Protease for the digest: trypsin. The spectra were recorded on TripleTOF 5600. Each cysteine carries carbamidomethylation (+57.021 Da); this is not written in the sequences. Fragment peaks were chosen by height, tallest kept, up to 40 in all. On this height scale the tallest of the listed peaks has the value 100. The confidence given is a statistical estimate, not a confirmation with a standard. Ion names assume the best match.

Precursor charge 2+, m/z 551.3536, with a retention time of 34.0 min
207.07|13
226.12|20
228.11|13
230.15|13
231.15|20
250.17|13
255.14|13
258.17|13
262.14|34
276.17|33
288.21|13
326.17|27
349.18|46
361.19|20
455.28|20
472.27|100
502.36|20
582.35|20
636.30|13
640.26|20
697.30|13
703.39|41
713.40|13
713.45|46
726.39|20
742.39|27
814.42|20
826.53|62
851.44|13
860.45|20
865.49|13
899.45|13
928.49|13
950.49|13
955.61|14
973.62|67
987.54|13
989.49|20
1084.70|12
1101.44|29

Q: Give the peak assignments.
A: y(4) 472.27; y(8) 973.62; y(7) 826.53; y(6) 713.45; y(2) 262.14; b(2) 276.17; int. PID 326.17; y(5)-H2O 582.35; b(8) 955.61

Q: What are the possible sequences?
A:
1. KFIIKPIDK [95%]